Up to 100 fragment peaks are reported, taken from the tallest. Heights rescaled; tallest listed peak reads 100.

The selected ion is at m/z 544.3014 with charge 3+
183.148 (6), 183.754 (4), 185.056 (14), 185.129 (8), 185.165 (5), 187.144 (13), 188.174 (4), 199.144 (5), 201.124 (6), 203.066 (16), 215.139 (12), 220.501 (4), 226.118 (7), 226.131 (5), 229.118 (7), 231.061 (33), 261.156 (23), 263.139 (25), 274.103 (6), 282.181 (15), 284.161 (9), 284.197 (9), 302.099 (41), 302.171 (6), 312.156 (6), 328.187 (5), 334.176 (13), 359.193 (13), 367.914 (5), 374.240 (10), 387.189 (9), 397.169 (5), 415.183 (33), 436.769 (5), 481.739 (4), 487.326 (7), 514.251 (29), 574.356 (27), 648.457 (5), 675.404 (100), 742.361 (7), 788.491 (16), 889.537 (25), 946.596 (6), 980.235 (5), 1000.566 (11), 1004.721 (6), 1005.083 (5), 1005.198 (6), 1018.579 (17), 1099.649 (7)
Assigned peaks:
  261.156 y(2) +NK
  374.240 y(3) +L
  487.326 y(4) +L
  574.356 y(5) +S
  675.404 y(6) +T
  788.491 y(7) +I
  889.537 y(8) +T
  1018.579 y(9) +E
  231.061 b(2) +DD
  302.099 b(3) +A
  415.183 b(4) +L
  514.251 b(5) +V
  742.361 b(7) +VE
  1000.566 y(9)-H2O
  397.169 b(4)-H2O
  203.066 a(2)
  274.103 a(3)
  387.189 a(4)
  185.129 internal AL
  187.144 internal TI-CO
  199.144 internal VV
  201.124 internal SL
  215.139 internal TI
  229.118 internal VE
  284.161 internal ITS-H2O
  284.197 internal ALV
  302.171 internal ITS
  328.187 internal VVE
Proposed peptides:
1) DDALVVETITSLLNK | confident, 99%
Modified residues: none; Elemental formula: C71H123N17O26; Mass error: -0.1 ppm; Backbone bonds with an ion: 12 of 14; Species: Saccharomyces cerevisiae; Neutral mass: 1629.882 Da; Residues whose order the peaks leave open: N14-K15

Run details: Sampled organism(s): Saccharomyces cerevisiae. The sample: material: affinity pull-down eluate. For digestion, trypsin was used. Run on Orbitrap Fusion Lumos. These are deconvoluted peaks, so an ion of higher charge, the precursor included, can appear at its 1+ m/z.